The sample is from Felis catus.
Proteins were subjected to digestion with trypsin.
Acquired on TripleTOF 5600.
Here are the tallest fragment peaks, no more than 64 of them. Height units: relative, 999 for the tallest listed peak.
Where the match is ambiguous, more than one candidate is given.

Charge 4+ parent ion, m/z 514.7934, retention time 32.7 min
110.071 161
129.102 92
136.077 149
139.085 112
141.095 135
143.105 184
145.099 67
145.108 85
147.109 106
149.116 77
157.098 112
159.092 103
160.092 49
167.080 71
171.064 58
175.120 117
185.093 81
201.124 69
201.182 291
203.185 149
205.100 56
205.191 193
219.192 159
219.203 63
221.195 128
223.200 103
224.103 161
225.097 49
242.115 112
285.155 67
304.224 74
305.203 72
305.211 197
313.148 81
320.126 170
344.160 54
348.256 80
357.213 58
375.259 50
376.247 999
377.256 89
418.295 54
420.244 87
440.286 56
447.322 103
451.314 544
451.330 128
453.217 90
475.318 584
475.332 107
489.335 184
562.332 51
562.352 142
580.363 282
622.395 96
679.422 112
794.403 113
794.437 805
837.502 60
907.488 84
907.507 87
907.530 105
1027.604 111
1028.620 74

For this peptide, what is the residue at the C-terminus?
That is lysine (K).

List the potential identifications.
{"[+304.2054]-AVFGDLPSGAGTVEK[+304.2054]": 0.99}

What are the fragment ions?
y(1) at 451.314, y(2) at 580.363, y(3) at 679.422, y(5) at 837.502, b(1) at 376.247, b(2) at 475.318, b(3) at 622.395, b(5) at 794.437, b(6) at 907.530, y(2)-H2O at 562.352, a(1) at 348.256, a(2) at 447.322, internal PS-CO at 157.098, internal PS at 185.093, internal TV at 201.124, internal PSG-H2O at 224.103, internal PSG at 242.115, internal FGD at 320.126, whole tag at 305.211

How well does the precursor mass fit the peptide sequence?
The deviation from the calculated m/z of 514.7938 is -0.8 ppm.